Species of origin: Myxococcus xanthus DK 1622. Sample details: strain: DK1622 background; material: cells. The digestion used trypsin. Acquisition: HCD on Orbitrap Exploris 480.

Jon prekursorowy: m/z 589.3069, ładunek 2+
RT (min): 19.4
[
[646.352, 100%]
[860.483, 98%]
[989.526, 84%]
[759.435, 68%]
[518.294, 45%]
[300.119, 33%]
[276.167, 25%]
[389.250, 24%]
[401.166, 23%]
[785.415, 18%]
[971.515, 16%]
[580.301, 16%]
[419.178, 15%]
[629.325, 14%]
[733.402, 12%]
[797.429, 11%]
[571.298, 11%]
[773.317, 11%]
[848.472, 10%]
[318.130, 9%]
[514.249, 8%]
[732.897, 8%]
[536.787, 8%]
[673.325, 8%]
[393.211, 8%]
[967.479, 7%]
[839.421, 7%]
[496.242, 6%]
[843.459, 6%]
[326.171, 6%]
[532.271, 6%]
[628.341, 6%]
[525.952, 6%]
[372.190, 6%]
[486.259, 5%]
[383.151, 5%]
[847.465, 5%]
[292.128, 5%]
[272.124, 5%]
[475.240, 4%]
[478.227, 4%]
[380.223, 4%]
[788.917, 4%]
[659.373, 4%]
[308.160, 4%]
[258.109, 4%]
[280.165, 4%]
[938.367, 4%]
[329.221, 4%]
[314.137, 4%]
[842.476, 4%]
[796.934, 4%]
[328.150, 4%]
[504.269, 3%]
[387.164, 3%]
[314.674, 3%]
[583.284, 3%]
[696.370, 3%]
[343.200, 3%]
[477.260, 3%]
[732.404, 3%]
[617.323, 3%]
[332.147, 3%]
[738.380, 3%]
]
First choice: STETLQELTR, probability 0.99
Error: +0.5 ppm; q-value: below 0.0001; Observed mass: 1176.599 Da; Order taken from the database: S1-T2, T9-R10
Ion assignments: 258.109 int. QE; 276.167 y_2; 300.119 b_3-18; 314.137 int. TET-18; 314.674 y_5-18^2+; 318.130 b_3; 332.147 int. TET; 343.200 int. TLQ; 380.223 y_6^2+; 389.250 y_3; 401.166 b_4-18; 419.178 b_4; 486.259 y_8-18^2+; 514.249 b_5-18; 518.294 y_4; 536.787 y_9-18^2+; 580.301 precursor-18^2+; 628.341 y_5-18; 629.325 y_5-17; 646.352 y_5; 759.435 y_6; 842.476 y_7-18; 843.459 y_7-17; 860.483 y_7; 971.515 y_8-18; 989.526 y_8